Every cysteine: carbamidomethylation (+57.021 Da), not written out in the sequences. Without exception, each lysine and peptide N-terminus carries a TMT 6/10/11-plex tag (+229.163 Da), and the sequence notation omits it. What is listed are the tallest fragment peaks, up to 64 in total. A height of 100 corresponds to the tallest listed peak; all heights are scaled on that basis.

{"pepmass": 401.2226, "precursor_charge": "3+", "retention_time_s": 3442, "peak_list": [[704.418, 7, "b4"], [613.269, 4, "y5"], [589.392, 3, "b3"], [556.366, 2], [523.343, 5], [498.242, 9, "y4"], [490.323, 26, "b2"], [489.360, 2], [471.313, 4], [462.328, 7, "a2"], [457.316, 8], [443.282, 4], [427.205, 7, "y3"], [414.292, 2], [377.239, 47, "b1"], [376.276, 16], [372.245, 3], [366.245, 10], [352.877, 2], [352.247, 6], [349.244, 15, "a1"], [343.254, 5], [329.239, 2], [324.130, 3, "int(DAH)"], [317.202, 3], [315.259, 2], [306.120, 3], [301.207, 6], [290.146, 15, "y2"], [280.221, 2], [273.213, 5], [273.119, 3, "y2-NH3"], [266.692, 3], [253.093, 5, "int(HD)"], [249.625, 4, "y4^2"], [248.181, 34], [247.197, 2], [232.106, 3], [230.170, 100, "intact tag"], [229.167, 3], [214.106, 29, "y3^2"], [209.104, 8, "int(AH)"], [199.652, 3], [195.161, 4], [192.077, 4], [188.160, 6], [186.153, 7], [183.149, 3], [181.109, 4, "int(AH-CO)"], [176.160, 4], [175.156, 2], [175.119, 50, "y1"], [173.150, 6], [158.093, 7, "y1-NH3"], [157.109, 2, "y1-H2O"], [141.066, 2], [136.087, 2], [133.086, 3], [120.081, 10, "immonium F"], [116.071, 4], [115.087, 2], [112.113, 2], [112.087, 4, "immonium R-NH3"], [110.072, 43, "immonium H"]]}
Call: FLVDAHDR 0.99
Modifications: only the fixed ones
Error: +0.5 ppm
Matched intensity: 68%
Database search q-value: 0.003
Observed mass: 1200.646 Da

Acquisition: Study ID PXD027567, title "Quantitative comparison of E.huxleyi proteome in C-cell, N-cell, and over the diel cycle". The origin of the sample is Emiliania huxleyi. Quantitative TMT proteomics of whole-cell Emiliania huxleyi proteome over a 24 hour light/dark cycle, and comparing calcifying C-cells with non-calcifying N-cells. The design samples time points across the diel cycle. Protein cleavage by trypsin. MS2 spectra: HCD, acquired on Q Exactive HF.